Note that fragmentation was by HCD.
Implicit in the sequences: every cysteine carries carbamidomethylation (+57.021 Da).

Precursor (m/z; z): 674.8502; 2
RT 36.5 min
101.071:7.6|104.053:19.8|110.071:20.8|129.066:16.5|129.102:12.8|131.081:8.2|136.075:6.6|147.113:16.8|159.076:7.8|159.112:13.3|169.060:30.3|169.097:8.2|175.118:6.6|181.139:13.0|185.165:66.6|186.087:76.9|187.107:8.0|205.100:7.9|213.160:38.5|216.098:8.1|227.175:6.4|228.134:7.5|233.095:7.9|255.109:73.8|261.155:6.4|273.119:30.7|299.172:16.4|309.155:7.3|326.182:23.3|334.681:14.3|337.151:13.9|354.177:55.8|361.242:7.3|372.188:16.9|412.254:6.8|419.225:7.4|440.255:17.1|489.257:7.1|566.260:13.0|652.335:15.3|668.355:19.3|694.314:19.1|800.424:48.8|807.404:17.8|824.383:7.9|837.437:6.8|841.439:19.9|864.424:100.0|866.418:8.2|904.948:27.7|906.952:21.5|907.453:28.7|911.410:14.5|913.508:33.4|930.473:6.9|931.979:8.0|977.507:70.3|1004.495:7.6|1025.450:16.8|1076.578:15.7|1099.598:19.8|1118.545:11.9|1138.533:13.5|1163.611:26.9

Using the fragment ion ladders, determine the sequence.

Precursor m/z 674.8502 at 2+ works out to 1347.686 Da neutral mass.

Reading from the C-terminal end, the y series starts at water plus a proton (19.018):
y1 147.113: +128.095 = K
y2 261.155: +114.042 = N
y4 419.225: +158.070 = possibly A + S, or G + T (order not shown)
y5 566.260: +147.035 = M(+15.99)
y6 694.314: +128.054 = Q
y7 807.404: +113.090 = L/I
y8 864.424: +57.020 = G
y9 977.507: +113.083 = L/I
y10 1076.578: +99.071 = V
y11 1163.611: +87.033 = S
From the last y ion up to MH+: 185.08 = possibly A + N, or G + Q (order not shown)

b-ion ladder, read starting at the N-terminus, from a single proton (1.007):
b2 186.087: +185.080 = possibly A + N, or G + Q (order not shown)
b3 273.119: +87.032 = S
b4 372.188: +99.069 = V
b ion 930.473: +558.285 = an open gap

Reading, N- to C-terminus: <gap 185.080>SVLGLQM[Oxidation]<gap 158.070>NK (unresolved stretches are given as masses). L = Leu or Ile.

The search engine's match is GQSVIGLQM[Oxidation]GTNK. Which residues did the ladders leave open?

185.080 Da is GQ, whose residues add up to 185.080.
158.070 Da is GT, whose residues add up to 158.069.
The whole peptide comes to 1347.682 Da, against 1347.686 measured.

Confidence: 99%
Assigned peaks:
101.071 immonium Q
104.053 immonium M
129.102 y1-H2O
131.081 internal-GT-CO
147.113 y1
159.076 internal-GT
159.112 internal-SV-CO
169.060 b2-NH3
169.097 internal-SV-H2O
185.165 internal-VI-CO
186.087 b2
187.107 internal-SV
213.160 internal-VI
216.098 internal-QS
255.109 b3-H2O
261.155 y2
273.119 b3
299.172 internal-GLQ
354.177 b4-H2O
372.188 b4
412.254 internal-IGLQ
419.225 y4
489.257 y9^2
566.260 y5
694.314 y6
800.424 y8-CH4SO
807.404 y7
864.424 y8
913.508 y9-CH4SO
930.473 b9
977.507 y9
1076.578 y10
1163.611 y11